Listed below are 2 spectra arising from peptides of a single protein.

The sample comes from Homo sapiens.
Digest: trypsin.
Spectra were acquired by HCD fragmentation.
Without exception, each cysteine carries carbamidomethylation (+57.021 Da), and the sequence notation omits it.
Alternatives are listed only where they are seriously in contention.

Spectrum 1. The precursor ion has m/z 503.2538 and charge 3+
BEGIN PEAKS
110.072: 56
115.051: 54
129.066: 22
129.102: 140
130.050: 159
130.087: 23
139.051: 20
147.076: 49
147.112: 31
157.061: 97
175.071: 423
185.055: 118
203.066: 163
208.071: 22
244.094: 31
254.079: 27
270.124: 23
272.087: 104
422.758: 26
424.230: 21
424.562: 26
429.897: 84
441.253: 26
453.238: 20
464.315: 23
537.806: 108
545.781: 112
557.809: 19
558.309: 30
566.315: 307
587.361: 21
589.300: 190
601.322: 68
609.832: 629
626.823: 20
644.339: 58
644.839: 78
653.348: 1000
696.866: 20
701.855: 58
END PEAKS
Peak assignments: 147.11 [y1], 587.36 [y6], 422.76 [y8^2+], 537.81 [y10^2+], 566.32 [y11^2+], 609.83 [y12^2+], 653.35 [y13^2+], 696.87 [y14^2+], 203.07 [b2], 129.10 [y1-H2O], 130.09 [y1-NH3], 557.81 [y11-NH3^2+], 601.32 [y12-NH3^2+], 644.34 [y13-H2O^2+], 644.84 [y13-NH3^2+], 185.06 [b2-H2O], 272.09 [b3-H2O], 175.07 [a2], 115.05 [GG internal]
Putative peptide: DSSSGTERTGGRLGK - 0.99

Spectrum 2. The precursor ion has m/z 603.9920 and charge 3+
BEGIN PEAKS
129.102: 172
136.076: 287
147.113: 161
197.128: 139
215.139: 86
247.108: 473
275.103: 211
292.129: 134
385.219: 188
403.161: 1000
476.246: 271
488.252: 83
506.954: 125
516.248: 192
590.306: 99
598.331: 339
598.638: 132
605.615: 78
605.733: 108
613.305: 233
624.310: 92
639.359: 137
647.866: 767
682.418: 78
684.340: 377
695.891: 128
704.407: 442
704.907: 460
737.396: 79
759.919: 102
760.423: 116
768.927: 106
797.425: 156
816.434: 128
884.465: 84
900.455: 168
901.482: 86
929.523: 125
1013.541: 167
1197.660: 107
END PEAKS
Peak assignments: 147.11 [y1], 476.25 [y4], 613.31 [y5], 684.34 [y6], 797.43 [y7], 598.33 [y10^2+], 647.87 [y11^2+], 704.41 [y12^2+], 275.10 [b2], 403.16 [b3], 516.25 [b4], 900.46 [b7], 1013.54 [b8], 1197.66 [b10], 129.10 [y1-H2O], 639.36 [y11-NH3^2+], 695.89 [y12-NH3^2+], 759.92 [y13-NH3^2+], 247.11 [a2], 488.25 [a4], 292.13 [YQ internal], 385.22 [VER internal], 136.08 [Y immonium], 704.91 [y12^2+ isotope], 760.42 [y13-NH3^2+ isotope]
Putative peptide: [-17.0265]-QYQIVERIIAHSNQK - 0.99

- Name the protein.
  Chromodomain-helicase-DNA-binding protein 1 (CHD1, O14646).